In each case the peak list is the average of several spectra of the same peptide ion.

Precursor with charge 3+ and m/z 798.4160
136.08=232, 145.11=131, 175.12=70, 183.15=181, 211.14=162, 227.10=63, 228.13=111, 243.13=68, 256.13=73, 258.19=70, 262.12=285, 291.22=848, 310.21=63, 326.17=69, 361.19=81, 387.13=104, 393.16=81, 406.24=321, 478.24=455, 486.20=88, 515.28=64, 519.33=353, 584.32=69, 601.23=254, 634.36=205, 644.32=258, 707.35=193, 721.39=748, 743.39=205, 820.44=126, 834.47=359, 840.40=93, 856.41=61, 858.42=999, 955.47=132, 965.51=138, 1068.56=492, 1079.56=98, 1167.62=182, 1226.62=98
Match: (+144.10)-LPC(+57.02)EVDPLVFNMISDIDK(+144.10) (confidence 0.99)
Modified residues: an iTRAQ 4-plex tag on the N-terminus, carbamidomethylation on C3 and an iTRAQ 4-plex tag on K18 | Chemical formula: C101[13C]6H173N23[15N]2O32S2 | Bond coverage: 16 of 17 | Order not shown by the fragments: P2-C3
Fragment ions:
cleaved tag: 145.11
PL-CO internal: 183.15
PL internal: 211.14
b1+: 258.19
FN internal: 262.12
y1+: 291.22
PLV internal: 310.21
DPL internal: 326.17
VFN internal: 361.19
PC(+57.02)E internal: 387.13
FNM internal: 393.16
y2+: 406.24
PC(+57.02)EV internal: 486.20
b3+: 515.28
y3+: 519.33
PC(+57.02)EVD internal: 601.23
y4+: 634.36
b4+: 644.32
y5+: 721.39
b5+: 743.39
y6+: 834.47
b6-H2O+: 840.40
b6+: 858.42
b7+: 955.47
y7+: 965.51
b8+: 1068.56
y8+: 1079.56
b9+: 1167.62
y9+: 1226.62

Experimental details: Biological source: Plasmodium falciparum. Fragmentation mode: HCD.